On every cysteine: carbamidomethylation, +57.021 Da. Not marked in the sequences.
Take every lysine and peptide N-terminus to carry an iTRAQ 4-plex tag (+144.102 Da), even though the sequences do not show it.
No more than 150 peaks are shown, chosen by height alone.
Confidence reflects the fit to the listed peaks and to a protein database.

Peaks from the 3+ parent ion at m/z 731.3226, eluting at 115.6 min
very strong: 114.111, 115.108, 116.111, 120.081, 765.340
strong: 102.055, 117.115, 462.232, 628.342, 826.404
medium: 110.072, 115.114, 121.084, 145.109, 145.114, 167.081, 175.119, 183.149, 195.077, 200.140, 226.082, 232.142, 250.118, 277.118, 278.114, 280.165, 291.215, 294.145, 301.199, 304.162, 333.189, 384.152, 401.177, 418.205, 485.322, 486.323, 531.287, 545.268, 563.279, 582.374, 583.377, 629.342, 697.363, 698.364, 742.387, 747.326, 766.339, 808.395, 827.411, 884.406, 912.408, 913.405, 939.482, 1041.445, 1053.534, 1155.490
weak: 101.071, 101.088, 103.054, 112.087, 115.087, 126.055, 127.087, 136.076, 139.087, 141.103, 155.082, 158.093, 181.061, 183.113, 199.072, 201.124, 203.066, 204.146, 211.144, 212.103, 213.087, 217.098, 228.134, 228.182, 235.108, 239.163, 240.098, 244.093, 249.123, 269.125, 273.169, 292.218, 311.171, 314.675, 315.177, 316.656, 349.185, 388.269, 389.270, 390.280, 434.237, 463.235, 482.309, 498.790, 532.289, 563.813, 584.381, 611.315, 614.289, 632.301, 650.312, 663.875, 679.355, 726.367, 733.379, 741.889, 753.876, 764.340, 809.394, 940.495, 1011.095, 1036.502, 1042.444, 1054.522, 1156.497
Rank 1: STETSDFENIES[Phospho]PLNER (99%)
Elemental formula: C85[13C]3H139N23[15N]O39P
Monoisotopic mass: 2190.9440 Da
Precursor error: +0.9 ppm
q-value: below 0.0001
Protein match: Ubiquitin carboxyl-terminal hydrolase 47 (Usp47, Q8BY87)
Species: Mus musculus
Neutral mass: 2190.946 Da
Fragment annotation: Imm-E = 102.055 | Imm-R-NH3 = 112.087 | tag reporter = 114.111 | tag reporter = 115.108 | tag reporter = 115.114 | tag reporter = 116.111 | tag reporter = 117.115 | Imm-F = 120.081 | Imm-F 13C = 121.084 | cleaved tag = 145.109 | y1-NH3 = 158.093 | y1 = 175.119 | int PL-CO = 183.149 | int NI-CO = 200.140 | int SD = 203.066 | a1 = 204.146 | int PL = 211.144 | int EN-H2O = 226.082 | int NI = 228.134 | b1 = 232.142 | int EN = 244.093 | int FE-CO = 249.123 | int FE = 277.118 | y2 = 304.162 | y5++ = 314.675 | y5++ 13C = 315.177 | b2 = 333.189 | y6-H3PO4++ = 349.185 | y3-NH3 = 401.177 | y3 = 418.205 | a3 = 434.237 | b3 = 462.232 | b3 13C = 463.235 | y4 = 531.287 | y4 13C = 532.289 | b4-H2O = 545.268 | b4 = 563.279 | y5-NH3 = 611.315 | y5 = 628.342 | y5 13C = 629.342 | b5-H2O = 632.301 | b5 = 650.312 | y6-H3PO4 = 697.363 | y6-H3PO4 13C = 698.364 | b6-H2O = 747.326 | b6 = 765.340 | b6 13C = 766.339 | y7-H3PO4 = 826.404 | y7-H3PO4 13C = 827.411 | a7 = 884.406 | b7 = 912.408 | b7 13C = 913.405 | y8-H3PO4 = 939.482 | b8 = 1041.445 | b8 13C = 1042.444 | y9-H3PO4 = 1053.534 | b9 = 1155.490 | b9 13C = 1156.497

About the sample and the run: Species: Mus musculus. The study asks how type I interferon (IFN-α) changes protein phosphorylation in the brain. Primary mouse microglia and astrocytes were treated with IFN-α for 0, 5, 15 and 30 min, and cerebella of transgenic GIFN39 mice with brain-targeted IFN-α production were compared with wild-type mice. Conditions were multiplexed with isobaric labels, and peptides were split into phospho-enriched and non-phosphorylated populations with HILIC fractionation. Experimental condition: material: primary astrocytes; extract: singly phosphorylated peptides; fraction: 2. Cleaved with trypsin. Acquisition instrument: Q Exactive.